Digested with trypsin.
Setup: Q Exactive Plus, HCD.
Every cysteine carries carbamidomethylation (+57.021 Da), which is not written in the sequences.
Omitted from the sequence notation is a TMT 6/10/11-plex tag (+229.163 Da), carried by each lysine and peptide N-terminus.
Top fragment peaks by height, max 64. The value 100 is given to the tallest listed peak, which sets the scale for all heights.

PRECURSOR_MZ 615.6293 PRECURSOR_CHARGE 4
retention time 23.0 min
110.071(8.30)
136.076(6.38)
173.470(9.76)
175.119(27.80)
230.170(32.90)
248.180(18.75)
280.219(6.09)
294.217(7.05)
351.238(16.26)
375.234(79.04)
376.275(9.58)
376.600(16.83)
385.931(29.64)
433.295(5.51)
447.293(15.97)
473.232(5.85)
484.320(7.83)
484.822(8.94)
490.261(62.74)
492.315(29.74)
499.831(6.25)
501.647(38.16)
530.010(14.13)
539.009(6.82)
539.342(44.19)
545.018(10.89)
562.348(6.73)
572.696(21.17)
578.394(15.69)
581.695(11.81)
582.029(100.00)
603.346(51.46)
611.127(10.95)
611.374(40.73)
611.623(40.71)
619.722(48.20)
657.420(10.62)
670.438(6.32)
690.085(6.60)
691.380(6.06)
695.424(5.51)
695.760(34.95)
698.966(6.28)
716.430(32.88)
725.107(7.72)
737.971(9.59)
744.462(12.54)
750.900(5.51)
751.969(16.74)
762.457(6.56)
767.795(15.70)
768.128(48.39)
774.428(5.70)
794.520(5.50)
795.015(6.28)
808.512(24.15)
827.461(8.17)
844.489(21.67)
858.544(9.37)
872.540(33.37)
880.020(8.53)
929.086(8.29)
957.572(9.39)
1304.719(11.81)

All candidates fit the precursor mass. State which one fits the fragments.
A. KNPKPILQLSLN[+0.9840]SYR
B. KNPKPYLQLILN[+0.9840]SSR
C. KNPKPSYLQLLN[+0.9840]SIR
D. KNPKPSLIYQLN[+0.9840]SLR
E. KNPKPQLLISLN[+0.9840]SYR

C fits best. Looking at matched b and y ions, we get 8 for A, 8 for B, 25 for C, 17 for D and 8 for E.

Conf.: 0.99
Identified fragments: 582.029 [b9(3+)] | 375.234 [y3] | 490.261 [y4] | 603.346 [y5] | 619.722 [b10(3+)] | 539.342 [b8(3+)] | 611.374 [precursor-17(4+)] | 611.623 [precursor-17(4+) 13C] | 501.647 [b7(3+)] | 695.760 [b12(3+)] | 872.540 [b9(2+)] | 230.170 [cleaved tag] | 716.430 [y6] | 385.931 [b4(3+)] | 175.119 [y1] | 808.512 [b8(2+)] | 844.489 [y7] | 751.969 [b7(2+)] | 351.238 [b2(2+)] | 447.293 [b6(3+)] | 578.394 [b4(2+)] | 1304.719 [y11] | 611.127 [precursor-18(4+)] | 657.420 [b11(3+)] | 957.572 [y8] | 880.020 [y13(2+)] | 929.086 [b10(2+)] | 827.461 [y7-17] | 294.217 [b1(2+)] | 136.076 [Imm-Y] | 670.438 [b6(2+)] | 473.232 [y4-17]